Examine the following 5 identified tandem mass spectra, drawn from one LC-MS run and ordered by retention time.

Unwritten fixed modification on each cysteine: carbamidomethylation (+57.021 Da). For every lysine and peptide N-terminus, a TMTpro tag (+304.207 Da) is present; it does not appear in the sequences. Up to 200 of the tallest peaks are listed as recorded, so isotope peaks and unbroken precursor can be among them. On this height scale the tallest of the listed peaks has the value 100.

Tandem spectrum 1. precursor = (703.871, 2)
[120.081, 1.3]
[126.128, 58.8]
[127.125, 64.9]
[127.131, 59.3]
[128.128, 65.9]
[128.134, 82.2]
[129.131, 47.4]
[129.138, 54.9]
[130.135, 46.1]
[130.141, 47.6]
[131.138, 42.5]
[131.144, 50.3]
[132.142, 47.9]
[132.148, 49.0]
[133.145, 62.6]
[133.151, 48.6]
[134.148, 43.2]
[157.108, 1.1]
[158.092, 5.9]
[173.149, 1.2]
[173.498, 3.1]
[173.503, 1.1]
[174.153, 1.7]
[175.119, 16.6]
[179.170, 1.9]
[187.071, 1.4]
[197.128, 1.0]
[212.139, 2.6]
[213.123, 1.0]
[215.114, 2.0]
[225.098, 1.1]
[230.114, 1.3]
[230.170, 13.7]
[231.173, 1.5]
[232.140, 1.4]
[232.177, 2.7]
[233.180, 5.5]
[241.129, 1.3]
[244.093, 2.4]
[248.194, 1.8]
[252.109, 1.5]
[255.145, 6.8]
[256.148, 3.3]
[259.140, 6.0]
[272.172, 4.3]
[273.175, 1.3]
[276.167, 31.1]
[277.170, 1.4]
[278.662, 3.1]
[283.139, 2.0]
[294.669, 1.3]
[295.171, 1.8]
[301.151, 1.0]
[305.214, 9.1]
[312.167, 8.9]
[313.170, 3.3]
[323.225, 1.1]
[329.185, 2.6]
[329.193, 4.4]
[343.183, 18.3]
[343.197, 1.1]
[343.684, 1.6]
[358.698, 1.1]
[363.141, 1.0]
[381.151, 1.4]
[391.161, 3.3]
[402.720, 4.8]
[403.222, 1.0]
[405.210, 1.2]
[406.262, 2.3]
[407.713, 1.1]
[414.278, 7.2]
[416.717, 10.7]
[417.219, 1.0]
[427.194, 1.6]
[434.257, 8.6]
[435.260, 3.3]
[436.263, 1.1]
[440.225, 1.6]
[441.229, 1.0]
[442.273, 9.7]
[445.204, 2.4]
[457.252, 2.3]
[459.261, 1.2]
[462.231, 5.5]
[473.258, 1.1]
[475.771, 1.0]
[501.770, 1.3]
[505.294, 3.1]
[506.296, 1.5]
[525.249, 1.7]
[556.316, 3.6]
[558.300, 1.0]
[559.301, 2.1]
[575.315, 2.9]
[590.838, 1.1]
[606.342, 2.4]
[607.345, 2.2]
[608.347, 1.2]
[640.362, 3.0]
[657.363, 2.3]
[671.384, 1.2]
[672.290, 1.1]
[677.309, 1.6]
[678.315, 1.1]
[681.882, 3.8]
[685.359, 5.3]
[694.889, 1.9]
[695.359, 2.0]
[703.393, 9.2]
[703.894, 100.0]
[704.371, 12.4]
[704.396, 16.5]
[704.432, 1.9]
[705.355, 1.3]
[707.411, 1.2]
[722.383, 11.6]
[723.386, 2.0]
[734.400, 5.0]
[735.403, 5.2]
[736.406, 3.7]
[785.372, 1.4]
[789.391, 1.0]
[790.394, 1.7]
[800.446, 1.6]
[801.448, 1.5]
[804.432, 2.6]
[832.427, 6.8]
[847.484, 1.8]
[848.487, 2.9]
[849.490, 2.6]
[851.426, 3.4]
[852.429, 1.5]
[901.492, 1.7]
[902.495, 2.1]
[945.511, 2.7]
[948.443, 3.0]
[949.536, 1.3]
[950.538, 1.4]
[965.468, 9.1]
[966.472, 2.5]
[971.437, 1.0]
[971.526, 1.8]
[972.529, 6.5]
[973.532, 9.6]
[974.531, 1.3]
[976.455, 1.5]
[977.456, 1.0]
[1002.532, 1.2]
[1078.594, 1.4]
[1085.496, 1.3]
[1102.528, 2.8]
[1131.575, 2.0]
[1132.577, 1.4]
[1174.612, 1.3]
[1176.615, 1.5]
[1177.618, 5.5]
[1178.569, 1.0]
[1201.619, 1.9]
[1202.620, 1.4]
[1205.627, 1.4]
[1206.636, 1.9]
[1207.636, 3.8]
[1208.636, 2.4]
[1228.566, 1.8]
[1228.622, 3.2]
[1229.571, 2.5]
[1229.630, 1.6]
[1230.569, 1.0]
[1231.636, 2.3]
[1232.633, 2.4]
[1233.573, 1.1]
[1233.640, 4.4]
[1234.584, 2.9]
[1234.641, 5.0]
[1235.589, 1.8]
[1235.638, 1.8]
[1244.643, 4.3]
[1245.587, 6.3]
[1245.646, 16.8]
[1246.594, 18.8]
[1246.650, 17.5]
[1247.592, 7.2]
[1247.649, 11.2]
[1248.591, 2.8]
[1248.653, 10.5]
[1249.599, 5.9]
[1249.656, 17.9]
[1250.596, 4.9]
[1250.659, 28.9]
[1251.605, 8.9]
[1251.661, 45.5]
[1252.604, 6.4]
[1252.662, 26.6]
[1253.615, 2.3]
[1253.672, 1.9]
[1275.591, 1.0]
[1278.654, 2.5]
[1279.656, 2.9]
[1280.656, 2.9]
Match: HNEFIGETR (prob. 0.99)
Chemical formula: C55[13C]7H96N16[15N]2O19; Measured neutral mass: 1405.727 Da; Residues the ladder does not order: none
Annotation: 175.119 [y1+] | 276.167 [y2+] | 405.210 [y3+] | 462.231 [y4+] | 575.315 [y5+] | 722.383 [y6+] | 851.426 [y7+] | 965.468 [y8+] | 442.273 [b1+] | 556.316 [b2+] | 685.359 [b3+] | 832.427 [b4+] | 416.717 [b4++] | 945.511 [b5+] | 473.258 [b5++] | 1002.532 [b6+] | 501.770 [b6++] | 1131.575 [b7+] | 1232.633 [b8+] | 157.108 [y1-H2O+] | 158.092 [y1-NH3+] | 259.140 [y2-NH3+] | 445.204 [y4-NH3+] | 948.443 [y8-NH3+] | 407.713 [b4-H2O++] | 414.278 [a1+] | 657.363 [a3+] | 804.432 [a4+] | 974.531 [a6+] | 695.359 [precursor-NH3++] | 391.161 [internal NEF] | 120.081 [imm(F)] | 305.214 [cleaved tag] | 126.128 [reporter] | 127.125 [reporter] | 127.131 [reporter] | 128.128 [reporter] | 128.134 [reporter] | 129.131 [reporter] | 129.138 [reporter] | 130.135 [reporter] | 130.141 [reporter] | 131.138 [reporter] | 131.144 [reporter] | 132.142 [reporter] | 132.148 [reporter] | 133.145 [reporter] | 133.151 [reporter] | 134.148 [reporter] | 277.170 [y2+ isotope] | 417.219 [b4++ isotope] | 723.386 [y6+ isotope] | 852.429 [y7+ isotope] | 966.472 [y8+ isotope] | 1132.577 [b7+ isotope]
Likely also present: EATQITQGPR (2+, m/z 702.89): 272.172 [y2+] | 329.193 [y3+] | 457.252 [y4+] | 505.294 [b2+] | 558.300 [y5+] | 606.342 [b3+] | 671.384 [y6+] | 734.400 [b4+] | 847.484 [b5+] | 971.526 [y9+]

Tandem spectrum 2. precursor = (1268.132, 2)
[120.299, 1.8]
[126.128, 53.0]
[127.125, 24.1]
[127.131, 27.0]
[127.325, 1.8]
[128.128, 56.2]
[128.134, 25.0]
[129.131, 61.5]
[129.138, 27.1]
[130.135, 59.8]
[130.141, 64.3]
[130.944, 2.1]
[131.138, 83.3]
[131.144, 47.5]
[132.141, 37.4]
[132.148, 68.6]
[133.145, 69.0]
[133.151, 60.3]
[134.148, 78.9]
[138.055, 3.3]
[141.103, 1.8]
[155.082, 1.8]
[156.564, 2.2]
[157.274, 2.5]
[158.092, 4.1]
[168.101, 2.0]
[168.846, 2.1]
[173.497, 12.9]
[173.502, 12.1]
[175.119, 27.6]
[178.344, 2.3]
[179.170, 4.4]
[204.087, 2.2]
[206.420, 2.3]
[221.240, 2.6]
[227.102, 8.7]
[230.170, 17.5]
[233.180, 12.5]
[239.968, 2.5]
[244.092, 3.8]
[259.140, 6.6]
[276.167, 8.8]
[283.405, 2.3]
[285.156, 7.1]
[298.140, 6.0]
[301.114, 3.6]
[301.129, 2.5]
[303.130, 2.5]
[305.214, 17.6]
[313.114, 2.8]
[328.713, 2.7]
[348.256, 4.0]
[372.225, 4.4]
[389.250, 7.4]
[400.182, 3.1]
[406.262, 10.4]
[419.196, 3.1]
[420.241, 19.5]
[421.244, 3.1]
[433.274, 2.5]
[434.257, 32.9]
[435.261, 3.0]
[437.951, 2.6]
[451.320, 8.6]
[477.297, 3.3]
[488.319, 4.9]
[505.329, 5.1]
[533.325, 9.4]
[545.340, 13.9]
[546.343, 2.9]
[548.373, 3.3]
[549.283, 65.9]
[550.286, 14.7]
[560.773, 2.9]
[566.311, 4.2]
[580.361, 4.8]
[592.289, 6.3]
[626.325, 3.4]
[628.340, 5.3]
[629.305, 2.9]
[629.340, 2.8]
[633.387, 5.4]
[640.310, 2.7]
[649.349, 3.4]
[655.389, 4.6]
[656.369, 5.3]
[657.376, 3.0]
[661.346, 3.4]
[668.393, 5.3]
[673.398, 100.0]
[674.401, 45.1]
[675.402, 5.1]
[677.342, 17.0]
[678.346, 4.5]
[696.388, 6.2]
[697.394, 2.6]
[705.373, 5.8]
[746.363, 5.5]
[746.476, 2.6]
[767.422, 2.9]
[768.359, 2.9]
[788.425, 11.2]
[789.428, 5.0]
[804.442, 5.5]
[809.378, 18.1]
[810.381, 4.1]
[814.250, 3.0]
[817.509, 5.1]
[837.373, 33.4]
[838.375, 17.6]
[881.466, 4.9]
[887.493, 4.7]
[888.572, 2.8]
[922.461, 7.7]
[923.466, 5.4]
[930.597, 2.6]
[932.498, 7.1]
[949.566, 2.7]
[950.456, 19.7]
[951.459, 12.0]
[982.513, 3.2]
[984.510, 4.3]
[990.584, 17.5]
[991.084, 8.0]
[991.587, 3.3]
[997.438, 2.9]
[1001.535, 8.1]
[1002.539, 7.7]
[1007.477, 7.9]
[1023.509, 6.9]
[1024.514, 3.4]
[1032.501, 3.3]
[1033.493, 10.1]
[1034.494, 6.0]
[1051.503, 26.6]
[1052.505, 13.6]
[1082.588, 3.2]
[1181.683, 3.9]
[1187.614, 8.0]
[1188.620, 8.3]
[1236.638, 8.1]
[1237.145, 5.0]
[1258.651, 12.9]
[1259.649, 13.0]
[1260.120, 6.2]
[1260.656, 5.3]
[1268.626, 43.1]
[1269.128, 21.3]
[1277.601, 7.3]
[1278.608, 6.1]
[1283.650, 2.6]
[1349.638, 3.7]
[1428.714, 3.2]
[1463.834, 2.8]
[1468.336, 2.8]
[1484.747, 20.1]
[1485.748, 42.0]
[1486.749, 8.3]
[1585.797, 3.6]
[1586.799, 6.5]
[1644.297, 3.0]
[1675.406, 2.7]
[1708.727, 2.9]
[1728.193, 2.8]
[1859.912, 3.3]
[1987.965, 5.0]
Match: EDQCLTPEAWNVDQGVITR (prob. 0.99)
Chemical formula: C102[13C]7H172N28[15N]2O37S; Measured neutral mass: 2534.249 Da; Residues the ladder does not order: P7-E8
Annotation: 175.119 [y1+] | 276.167 [y2+] | 389.250 [y3+] | 488.319 [y4+] | 545.340 [y5+] | 673.398 [y6+] | 788.425 [y7+] | 887.493 [y8+] | 1001.535 [y9+] | 1187.614 [y10+] | 1258.651 [y11+] | 1484.747 [y13+] | 1585.797 [y14+] | 434.257 [b1+] | 549.283 [b2+] | 677.342 [b3+] | 837.373 [b4+] | 950.456 [b5+] | 1051.503 [b6+] | 1277.601 [b8+] | 158.092 [y1-NH3+] | 259.140 [y2-NH3+] | 372.225 [y3-NH3+] | 655.389 [y6-H2O+] | 656.369 [y6-NH3+] | 984.510 [y9-NH3+] | 1033.493 [b6-H2O+] | 406.262 [a1+] | 649.349 [a3+] | 809.378 [a4+] | 922.461 [a5+] | 1023.509 [a6+] | 227.102 [internal PE] | 244.092 [internal DQ] | 285.156 [internal QGV] | 298.140 [internal PEA] | 301.114 [internal DQG] | 301.129 [internal WN] | 400.182 [internal VDQG] | 305.214 [cleaved tag] | 126.128 [reporter] | 127.125 [reporter] | 127.131 [reporter] | 128.128 [reporter] | 128.134 [reporter] | 129.131 [reporter] | 129.138 [reporter] | 130.135 [reporter] | 130.141 [reporter] | 131.138 [reporter] | 131.144 [reporter] | 132.141 [reporter] | 132.148 [reporter] | 133.145 [reporter] | 133.151 [reporter] | 134.148 [reporter] | 435.261 [b1+ isotope] | 546.343 [y5+ isotope] | 550.286 [b2+ isotope] | 657.376 [y6-NH3+ isotope] | 674.401 [y6+ isotope] | 675.402 [y6+ 2nd isotope] | 678.346 [b3+ isotope] | 789.428 [y7+ isotope] | 810.381 [a4+ isotope] | 838.375 [b4+ isotope] | 923.466 [a5+ isotope] | 951.459 [b5+ isotope] | 1002.539 [y9+ isotope] | 1024.514 [a6+ isotope] | 1034.494 [b6-H2O+ isotope] | 1052.505 [b6+ isotope] | 1188.620 [y10+ isotope] | 1259.649 [y11+ isotope] | 1260.656 [y11+ 2nd isotope] | 1278.608 [b8+ isotope] | 1586.799 [y14+ isotope]

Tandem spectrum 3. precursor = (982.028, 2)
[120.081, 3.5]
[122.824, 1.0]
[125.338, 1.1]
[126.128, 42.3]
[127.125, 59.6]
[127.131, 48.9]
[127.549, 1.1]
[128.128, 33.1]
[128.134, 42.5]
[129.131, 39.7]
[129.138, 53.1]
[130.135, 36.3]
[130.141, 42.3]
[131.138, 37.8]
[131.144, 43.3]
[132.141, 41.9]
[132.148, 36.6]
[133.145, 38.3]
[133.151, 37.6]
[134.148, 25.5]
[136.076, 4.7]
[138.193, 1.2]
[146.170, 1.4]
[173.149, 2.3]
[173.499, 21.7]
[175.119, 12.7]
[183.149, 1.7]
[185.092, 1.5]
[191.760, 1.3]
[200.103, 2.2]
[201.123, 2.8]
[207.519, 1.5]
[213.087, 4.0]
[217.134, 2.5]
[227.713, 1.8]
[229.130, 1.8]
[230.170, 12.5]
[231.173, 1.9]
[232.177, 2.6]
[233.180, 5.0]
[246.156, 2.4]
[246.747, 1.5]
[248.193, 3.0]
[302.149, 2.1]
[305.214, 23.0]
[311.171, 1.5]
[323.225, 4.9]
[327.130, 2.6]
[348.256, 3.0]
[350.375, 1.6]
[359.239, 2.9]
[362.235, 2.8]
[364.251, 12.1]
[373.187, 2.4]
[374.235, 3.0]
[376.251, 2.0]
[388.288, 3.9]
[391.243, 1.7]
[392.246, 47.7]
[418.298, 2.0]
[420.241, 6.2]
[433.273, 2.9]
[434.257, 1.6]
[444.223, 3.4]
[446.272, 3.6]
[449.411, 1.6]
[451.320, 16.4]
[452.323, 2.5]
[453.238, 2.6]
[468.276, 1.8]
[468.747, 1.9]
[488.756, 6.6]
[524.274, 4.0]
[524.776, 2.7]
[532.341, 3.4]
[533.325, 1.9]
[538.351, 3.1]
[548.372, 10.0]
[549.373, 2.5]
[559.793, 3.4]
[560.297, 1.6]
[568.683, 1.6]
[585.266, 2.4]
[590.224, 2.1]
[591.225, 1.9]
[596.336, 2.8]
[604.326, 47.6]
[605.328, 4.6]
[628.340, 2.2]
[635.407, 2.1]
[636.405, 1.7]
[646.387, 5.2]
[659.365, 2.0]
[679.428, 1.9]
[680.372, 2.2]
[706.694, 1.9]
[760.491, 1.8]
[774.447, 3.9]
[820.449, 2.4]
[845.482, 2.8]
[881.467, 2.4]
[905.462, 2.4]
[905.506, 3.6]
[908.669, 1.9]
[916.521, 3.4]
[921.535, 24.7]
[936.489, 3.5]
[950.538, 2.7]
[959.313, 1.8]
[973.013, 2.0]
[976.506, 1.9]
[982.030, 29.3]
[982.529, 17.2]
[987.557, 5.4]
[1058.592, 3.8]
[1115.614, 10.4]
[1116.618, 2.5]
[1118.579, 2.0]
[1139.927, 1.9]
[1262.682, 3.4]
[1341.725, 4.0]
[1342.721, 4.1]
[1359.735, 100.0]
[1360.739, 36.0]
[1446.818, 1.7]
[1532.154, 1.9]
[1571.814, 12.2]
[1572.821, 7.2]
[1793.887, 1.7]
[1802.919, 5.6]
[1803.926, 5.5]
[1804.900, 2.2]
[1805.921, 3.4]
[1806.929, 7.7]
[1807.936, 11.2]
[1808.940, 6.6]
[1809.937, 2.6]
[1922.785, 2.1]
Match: SPDPFGAAAAQSLSLAR (prob. 0.99)
Chemical formula: C80[13C]7H140N22[15N]2O27; Organism: Rattus norvegicus; Measured neutral mass: 1962.041 Da; Residues the ladder does not order: P2-D3, S12-L13
Annotation: 175.119 [y1+] | 246.156 [y2+] | 359.239 [y3+] | 446.272 [y4+] | 646.387 [y6+] | 774.447 [y7+] | 845.482 [y8+] | 916.521 [y9+] | 987.557 [y10+] | 1058.592 [y11+] | 1115.614 [y12+] | 1262.682 [y13+] | 1359.735 [y14+] | 680.372 [y14++] | 1571.814 [y16+] | 392.246 [b1+] | 604.326 [b3+] | 905.462 [b6+] | 976.506 [b7+] | 1118.579 [b9+] | 229.130 [y2-NH3+] | 1341.725 [y14-H2O+] | 1342.721 [y14-NH3+] | 364.251 [a1+] | 982.030 [precursor++] | 185.092 [internal PD-CO] | 200.103 [internal AQ] | 201.123 [internal SL] | 213.087 [internal PD] | 302.149 [internal PFG] | 373.187 [internal PFGA] | 444.223 [internal PFGAA] | 585.266 [internal PDPFGA] | 120.081 [imm(F)] | 305.214 [cleaved tag] | 126.128 [reporter] | 127.125 [reporter] | 127.131 [reporter] | 128.128 [reporter] | 128.134 [reporter] | 129.131 [reporter] | 129.138 [reporter] | 130.135 [reporter] | 130.141 [reporter] | 131.138 [reporter] | 131.144 [reporter] | 132.141 [reporter] | 132.148 [reporter] | 133.145 [reporter] | 133.151 [reporter] | 134.148 [reporter] | 605.328 [b3+ isotope] | 982.529 [precursor++ isotope] | 1116.618 [y12+ isotope] | 1360.739 [y14+ isotope] | 1572.821 [y16+ isotope]

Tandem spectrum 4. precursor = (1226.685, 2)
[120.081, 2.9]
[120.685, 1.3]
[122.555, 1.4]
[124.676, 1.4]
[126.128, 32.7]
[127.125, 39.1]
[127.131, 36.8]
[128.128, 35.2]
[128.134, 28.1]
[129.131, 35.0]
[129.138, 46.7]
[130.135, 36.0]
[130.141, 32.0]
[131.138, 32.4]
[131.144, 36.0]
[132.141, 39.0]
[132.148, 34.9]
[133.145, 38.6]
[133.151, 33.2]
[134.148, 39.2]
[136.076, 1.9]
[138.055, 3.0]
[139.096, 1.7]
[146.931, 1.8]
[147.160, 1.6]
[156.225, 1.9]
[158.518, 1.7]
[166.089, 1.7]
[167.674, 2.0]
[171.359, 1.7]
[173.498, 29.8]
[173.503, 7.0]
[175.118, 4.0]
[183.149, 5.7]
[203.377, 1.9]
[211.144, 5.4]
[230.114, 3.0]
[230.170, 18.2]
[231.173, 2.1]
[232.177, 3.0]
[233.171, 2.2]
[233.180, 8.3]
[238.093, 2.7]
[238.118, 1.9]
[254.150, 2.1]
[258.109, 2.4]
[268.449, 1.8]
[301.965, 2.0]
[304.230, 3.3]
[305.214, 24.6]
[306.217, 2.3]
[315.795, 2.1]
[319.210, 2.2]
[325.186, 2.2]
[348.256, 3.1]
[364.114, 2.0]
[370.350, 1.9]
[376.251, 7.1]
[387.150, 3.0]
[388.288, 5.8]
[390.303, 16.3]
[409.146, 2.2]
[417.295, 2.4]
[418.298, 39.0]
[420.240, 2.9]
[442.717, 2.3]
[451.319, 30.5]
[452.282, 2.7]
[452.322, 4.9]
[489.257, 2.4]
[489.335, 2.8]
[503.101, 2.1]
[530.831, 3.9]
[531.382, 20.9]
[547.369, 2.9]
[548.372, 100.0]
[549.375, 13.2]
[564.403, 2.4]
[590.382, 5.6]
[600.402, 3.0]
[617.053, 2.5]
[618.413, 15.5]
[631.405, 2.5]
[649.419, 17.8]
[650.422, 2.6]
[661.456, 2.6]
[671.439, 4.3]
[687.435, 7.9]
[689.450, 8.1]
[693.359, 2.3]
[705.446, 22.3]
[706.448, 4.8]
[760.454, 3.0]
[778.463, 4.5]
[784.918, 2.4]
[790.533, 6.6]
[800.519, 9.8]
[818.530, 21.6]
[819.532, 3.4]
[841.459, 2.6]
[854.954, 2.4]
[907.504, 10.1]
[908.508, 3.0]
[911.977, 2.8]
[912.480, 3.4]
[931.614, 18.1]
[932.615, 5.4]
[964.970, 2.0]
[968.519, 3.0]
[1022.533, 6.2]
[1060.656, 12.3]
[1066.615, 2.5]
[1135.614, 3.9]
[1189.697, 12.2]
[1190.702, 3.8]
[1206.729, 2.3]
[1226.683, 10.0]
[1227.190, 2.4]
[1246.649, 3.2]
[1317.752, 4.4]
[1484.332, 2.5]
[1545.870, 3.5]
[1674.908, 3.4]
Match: LLSSILEEQLDEETPK (prob. 0.99)
Chemical formula: C96[13C]14H184N20[15N]4O37; Organism: Rattus norvegicus; Measured neutral mass: 2451.355 Da; Residues the ladder does not order: none
Annotation: 451.319 [y1+] | 548.372 [y2+] | 649.419 [y3+] | 778.463 [y4+] | 907.504 [y5+] | 1022.533 [y6+] | 1135.614 [y7+] | 418.298 [b1+] | 531.382 [b2+] | 618.413 [b3+] | 705.446 [b4+] | 818.530 [b5+] | 931.614 [b6+] | 1060.656 [b7+] | 1189.697 [b8+] | 1317.752 [b9+] | 1545.870 [b11+] | 1674.908 [b12+] | 631.405 [y3-H2O+] | 760.454 [y4-H2O+] | 1246.649 [y8-NH3+] | 600.402 [b3-H2O+] | 687.435 [b4-H2O+] | 800.519 [b5-H2O+] | 390.303 [a1+] | 790.533 [a5+] | 1226.683 [precursor++] | 230.114 [internal EQ-CO] | 258.109 [internal EQ] | 387.150 [internal EEQ] | 305.214 [cleaved tag] | 126.128 [reporter] | 127.125 [reporter] | 127.131 [reporter] | 128.128 [reporter] | 128.134 [reporter] | 129.131 [reporter] | 129.138 [reporter] | 130.135 [reporter] | 130.141 [reporter] | 131.138 [reporter] | 131.144 [reporter] | 132.141 [reporter] | 132.148 [reporter] | 133.145 [reporter] | 133.151 [reporter] | 134.148 [reporter] | 306.217 [cleaved tag isotope] | 452.322 [y1+ isotope] | 549.375 [y2+ isotope] | 650.422 [y3+ isotope] | 706.448 [b4+ isotope] | 819.532 [b5+ isotope] | 908.508 [y5+ isotope] | 932.615 [b6+ isotope] | 1190.702 [b8+ isotope] | 1227.190 [precursor++ isotope]

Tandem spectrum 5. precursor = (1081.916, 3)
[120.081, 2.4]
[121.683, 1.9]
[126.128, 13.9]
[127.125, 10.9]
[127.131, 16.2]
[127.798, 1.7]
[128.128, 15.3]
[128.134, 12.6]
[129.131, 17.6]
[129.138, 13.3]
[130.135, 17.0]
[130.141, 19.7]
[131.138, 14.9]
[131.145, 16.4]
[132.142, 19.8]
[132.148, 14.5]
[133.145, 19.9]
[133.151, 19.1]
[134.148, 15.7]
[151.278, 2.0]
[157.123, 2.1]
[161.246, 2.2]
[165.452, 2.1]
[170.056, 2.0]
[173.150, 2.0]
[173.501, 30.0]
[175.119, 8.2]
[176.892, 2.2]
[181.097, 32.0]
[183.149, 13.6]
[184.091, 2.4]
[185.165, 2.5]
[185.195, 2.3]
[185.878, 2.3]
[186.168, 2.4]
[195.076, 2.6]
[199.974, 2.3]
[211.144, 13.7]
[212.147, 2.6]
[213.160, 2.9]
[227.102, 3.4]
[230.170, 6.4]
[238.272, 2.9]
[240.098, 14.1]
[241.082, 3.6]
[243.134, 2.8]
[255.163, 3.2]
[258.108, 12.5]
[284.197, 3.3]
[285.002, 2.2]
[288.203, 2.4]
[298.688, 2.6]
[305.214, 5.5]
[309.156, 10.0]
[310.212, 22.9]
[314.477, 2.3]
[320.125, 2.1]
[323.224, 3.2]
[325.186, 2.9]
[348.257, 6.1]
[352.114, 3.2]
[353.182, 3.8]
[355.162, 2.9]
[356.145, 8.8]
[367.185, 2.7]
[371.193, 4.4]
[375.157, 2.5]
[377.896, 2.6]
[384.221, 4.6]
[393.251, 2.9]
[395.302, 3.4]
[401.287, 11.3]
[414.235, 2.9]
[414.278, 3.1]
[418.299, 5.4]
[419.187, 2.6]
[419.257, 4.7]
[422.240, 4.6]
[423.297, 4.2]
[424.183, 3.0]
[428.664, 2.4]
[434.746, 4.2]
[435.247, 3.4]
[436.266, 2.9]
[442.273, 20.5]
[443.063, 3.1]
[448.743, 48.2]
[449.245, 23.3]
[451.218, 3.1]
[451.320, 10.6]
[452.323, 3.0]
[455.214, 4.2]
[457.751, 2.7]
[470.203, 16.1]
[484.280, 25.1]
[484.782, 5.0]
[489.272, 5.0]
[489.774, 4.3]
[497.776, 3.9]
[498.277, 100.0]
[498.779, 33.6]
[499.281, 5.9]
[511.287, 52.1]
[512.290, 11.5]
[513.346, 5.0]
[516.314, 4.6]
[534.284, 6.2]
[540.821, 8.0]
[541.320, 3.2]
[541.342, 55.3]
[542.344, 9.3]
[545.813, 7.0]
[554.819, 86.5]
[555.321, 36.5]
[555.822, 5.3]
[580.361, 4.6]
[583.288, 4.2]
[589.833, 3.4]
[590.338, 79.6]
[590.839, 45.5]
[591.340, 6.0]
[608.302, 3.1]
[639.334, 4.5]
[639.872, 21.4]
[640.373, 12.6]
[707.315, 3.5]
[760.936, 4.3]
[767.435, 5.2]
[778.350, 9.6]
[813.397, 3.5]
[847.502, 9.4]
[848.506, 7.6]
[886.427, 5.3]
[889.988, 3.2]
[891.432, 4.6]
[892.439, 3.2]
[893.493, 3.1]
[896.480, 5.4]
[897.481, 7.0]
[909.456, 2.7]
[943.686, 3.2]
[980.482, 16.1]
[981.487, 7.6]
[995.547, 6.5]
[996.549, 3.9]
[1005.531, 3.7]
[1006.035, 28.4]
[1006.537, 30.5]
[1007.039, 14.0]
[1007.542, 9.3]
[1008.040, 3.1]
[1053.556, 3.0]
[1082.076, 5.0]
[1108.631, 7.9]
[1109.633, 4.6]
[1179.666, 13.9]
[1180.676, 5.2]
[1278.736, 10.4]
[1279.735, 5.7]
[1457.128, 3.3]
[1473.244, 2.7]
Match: HVPEEVLAVLEQEPIVLPAWDPM[+15.9949]GALA (prob. 0.90)
Chemical formula: C143[13C]7H236N32[15N]2O43S; Organism: Rattus norvegicus; Measured neutral mass: 3242.726 Da; Residues the ladder does not order: P3-E4, L10-E11, Q12-A27
Annotation: 442.273 [b1+] | 541.342 [b2+] | 767.435 [b4+] | 384.221 [b4++] | 896.480 [b5+] | 448.743 [b5++] | 995.547 [b6+] | 498.277 [b6++] | 1108.631 [b7+] | 554.819 [b7++] | 1179.666 [b8+] | 590.338 [b8++] | 1278.736 [b9+] | 639.872 [b9++] | 760.936 [b11++] | 414.235 [y5-CH4SO+] | 511.287 [y6-CH4SO+] | 980.482 [y10-CH4SO+] | 489.272 [b6-H2O++] | 545.813 [b7-H2O++] | 414.278 [a1+] | 513.346 [a2+] | 183.149 [internal PI-CO] | 185.165 [internal VL-CO] | 211.144 [internal PI] | 213.160 [internal VL] | 227.102 [internal PE] | 240.098 [internal EQ-H2O] | 243.134 [internal LE] | 258.108 [internal EQ] | 284.197 [internal VLA] | 310.212 [internal PIV] | 353.182 [internal LEQ-H2O] | 355.162 [internal QEP] | 356.145 [internal PEE] | 371.193 [internal LEQ] | 423.297 [internal PIVL] | 455.214 [internal VPEE] | 470.203 [internal PAWD] | 639.334 [internal PEEVLA] | 305.214 [cleaved tag] | 126.128 [reporter] | 127.125 [reporter] | 127.131 [reporter] | 128.128 [reporter] | 128.134 [reporter] | 129.131 [reporter] | 129.138 [reporter] | 130.135 [reporter] | 130.141 [reporter] | 131.138 [reporter] | 131.145 [reporter] | 132.142 [reporter] | 132.148 [reporter] | 133.145 [reporter] | 133.151 [reporter] | 134.148 [reporter] | 212.147 [internal PI isotope] | 449.245 [b5++ isotope] | 489.774 [b6-H2O++ isotope] | 498.779 [b6++ isotope] | 499.281 [b6++ 2nd isotope] | 512.290 [y6-CH4SO+ isotope] | 542.344 [b2+ isotope] | 555.321 [b7++ isotope] | 555.822 [b7++ 2nd isotope] | 590.839 [b8++ isotope] | 591.340 [b8++ 2nd isotope] | 640.373 [b9++ isotope] | 981.487 [y10-CH4SO+ isotope] | 996.549 [b6+ isotope] | 1109.633 [b7+ isotope] | 1180.676 [b8+ isotope] | 1279.735 [b9+ isotope]

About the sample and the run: The sample originates from Rattus norvegicus. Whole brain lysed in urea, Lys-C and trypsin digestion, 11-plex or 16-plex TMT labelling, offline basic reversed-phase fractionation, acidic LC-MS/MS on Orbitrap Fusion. The sample: material: whole brain. Enzyme: trypsin. Setup: Orbitrap Fusion, HCD.